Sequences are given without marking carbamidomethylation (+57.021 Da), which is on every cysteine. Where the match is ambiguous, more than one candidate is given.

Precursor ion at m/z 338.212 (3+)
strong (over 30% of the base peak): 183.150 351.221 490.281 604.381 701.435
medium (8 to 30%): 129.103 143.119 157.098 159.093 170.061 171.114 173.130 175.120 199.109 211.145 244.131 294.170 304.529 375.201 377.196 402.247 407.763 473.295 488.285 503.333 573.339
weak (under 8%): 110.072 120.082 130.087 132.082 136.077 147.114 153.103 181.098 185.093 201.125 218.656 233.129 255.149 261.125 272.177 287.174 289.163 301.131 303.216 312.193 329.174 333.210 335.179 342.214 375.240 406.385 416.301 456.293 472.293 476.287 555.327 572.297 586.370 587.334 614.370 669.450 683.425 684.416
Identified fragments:
147.11 y1
303.22 y2
416.30 y3
503.33 y4
604.38 y5
701.44 y6
351.22 y6^2
407.76 y7^2
272.18 y7^3
456.29 y8^2
304.53 y8^3
199.11 b2
312.19 b3
129.10 y1-18
130.09 y1-17
586.37 y5-18
683.43 y6-18
342.21 y6-18^2
181.10 b2-18
171.11 a2
555.33 int(PTSLR)
Call: TPIPTSLRK
Estimated confidence: 0.99
Molecular formula: C45H81N13O13
Bond coverage: 8 of 8
Source protein: Large ribosomal subunit protein uL14m (MRPL14, Q6P1L8)
Species: Homo sapiens
Neutral mass: 1011.614 Da

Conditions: Taxon: Homo sapiens. Proteolytic enzyme: trypsin. Acquired with HCD fragmentation.